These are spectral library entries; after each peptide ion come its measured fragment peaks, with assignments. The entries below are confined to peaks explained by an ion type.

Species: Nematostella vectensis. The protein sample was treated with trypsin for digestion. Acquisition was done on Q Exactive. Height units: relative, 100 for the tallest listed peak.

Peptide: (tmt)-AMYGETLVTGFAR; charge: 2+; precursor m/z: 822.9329
112.087 | 8 imm R-NH3
120.081 | 25 imm F
158.092 | 12 y_1-NH3
175.118 | 59 y_1
229.129 | 15 y_2-NH3
230.169 | 100 intact tag
273.211 | 34 a_1
301.206 | 68 b_1
404.251 | 17 a_2
432.246 | 43 b_2
450.244 | 9 y_4
551.291 | 10 y_5
567.315 | 9 a_3
595.308 | 16 b_3
652.330 | 9 b_4
763.443 | 9 y_7
781.372 | 24 b_5
864.409 | 22 b_6-H2O
864.492 | 21 y_8
882.419 | 38 b_6
977.493 | 8 b_7-H2O
995.504 | 34 b_7
1050.554 | 33 y_10
1094.573 | 20 b_8
1213.617 | 35 y_11
1344.657 | 37 y_12
Chance of being right: 99%